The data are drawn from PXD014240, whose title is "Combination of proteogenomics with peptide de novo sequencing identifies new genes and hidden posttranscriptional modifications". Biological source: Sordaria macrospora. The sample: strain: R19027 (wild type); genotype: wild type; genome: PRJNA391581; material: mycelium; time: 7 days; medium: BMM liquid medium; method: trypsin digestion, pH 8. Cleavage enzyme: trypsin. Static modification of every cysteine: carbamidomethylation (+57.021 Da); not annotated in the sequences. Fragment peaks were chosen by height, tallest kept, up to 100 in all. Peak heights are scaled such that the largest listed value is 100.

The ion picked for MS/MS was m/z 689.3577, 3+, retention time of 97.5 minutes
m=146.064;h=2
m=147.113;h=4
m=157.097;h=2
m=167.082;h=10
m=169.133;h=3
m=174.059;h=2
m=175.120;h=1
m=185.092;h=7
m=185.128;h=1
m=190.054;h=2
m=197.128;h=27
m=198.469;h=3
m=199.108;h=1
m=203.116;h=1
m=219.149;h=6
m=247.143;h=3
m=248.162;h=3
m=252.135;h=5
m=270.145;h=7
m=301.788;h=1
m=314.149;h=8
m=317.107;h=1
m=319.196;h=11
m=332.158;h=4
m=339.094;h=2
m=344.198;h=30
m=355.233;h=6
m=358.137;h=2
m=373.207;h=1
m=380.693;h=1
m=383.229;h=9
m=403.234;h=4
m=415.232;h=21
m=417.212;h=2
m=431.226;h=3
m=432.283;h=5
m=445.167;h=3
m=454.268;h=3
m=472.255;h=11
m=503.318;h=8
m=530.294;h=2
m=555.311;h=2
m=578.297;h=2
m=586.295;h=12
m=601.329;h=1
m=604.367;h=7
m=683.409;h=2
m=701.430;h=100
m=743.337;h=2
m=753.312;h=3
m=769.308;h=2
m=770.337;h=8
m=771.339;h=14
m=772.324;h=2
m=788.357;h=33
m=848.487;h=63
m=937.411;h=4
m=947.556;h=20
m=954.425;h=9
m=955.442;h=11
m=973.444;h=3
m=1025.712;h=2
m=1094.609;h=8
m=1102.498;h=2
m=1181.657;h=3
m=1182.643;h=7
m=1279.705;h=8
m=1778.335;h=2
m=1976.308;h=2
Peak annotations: 147.113 [y1] | 248.162 [y2] | 319.196 [y3] | 432.283 [y4] | 503.318 [y5] | 604.367 [y6] | 701.430 [y7] | 848.487 [y8] | 947.556 [y9] | 1094.609 [y10] | 1181.657 [y11] | 197.128 [b2] | 344.198 [b3] | 415.232 [b4] | 472.255 [b5] | 586.295 [b6] | 788.357 [b8] | 683.409 [y7-H2O] | 770.337 [b8-H2O] | 771.339 [b8-NH3] | 954.425 [b10-H2O] | 1102.498 [b11-NH3] | 169.133 [a2] | 157.097 [internal SP-CO] | 167.082 [internal SP-H2O] | 185.092 [internal SP] | 185.128 [internal AI] | 199.108 [internal PT] | 219.149 [internal FV-CO] | 247.143 [internal FV] | 252.135 [internal PTA-H2O] | 270.145 [internal PTA] | 314.149 [internal PSF-H2O] | 317.107 [internal NDS] | 332.158 [internal PSF] | 358.137 [internal AGND] | 383.229 [internal PTAI] | 417.212 [internal FPTA] | 431.226 [internal PSFV] | 454.268 [internal PTAIA] | 555.311 [internal PTAIAT] | 578.297 [internal PSFVF]
Proposed peptide: (+26.02)-LGFAGNDSPSFVFPTAIATK (0.90)
Mods: an acetaldehyde adduct on the N-terminus | Theoretical neutral mass: 2065.0520 Da | Matched intensity: 86% | Cleavages seen: 17 of 19 | Precursor neutral mass: 2065.051 Da | Residues whose order the peaks leave open: L1-G2, D7-S8